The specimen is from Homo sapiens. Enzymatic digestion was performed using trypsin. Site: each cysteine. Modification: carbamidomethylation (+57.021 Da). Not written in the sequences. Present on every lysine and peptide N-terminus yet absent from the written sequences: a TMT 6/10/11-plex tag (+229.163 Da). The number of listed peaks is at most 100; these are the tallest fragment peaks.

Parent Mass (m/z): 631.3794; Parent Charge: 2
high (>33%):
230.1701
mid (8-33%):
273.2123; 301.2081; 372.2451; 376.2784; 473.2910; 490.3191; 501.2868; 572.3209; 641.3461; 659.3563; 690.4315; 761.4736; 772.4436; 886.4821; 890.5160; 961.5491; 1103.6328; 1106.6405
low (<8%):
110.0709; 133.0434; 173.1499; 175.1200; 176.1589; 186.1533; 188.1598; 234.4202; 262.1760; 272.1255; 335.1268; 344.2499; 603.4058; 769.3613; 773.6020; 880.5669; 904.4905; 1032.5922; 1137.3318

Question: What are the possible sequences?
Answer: AAEASLNK
Conf.: 0.99
Runners-up: none

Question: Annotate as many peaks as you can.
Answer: 230.1701 (tag ion); 272.1255 (int AEA); 273.2123 (a1); 301.2081 (b1); 344.2499 (a2); 372.2451 (b2); 376.2784 (y1); 473.2910 (a3); 490.3191 (y2); 501.2868 (b3); 572.3209 (b4); 603.4058 (y3); 641.3461 (b5-18); 659.3563 (b5); 690.4315 (y4); 761.4736 (y5); 772.4436 (b6); 886.4821 (b7); 890.5160 (y6); 961.5491 (y7)

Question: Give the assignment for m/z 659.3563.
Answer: That peak, m/z 659.3563, is b5: the first 5 residues (AAEAS), charge 1+.

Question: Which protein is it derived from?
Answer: AP2-associated protein kinase 1 (AAK1, Q2M2I8), residues 660 to 667.

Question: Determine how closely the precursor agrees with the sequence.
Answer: Computed m/z 631.3794, giving -0.1 ppm error.

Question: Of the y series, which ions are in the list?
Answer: y1, y2, y3, y4, y5, y6 and y7.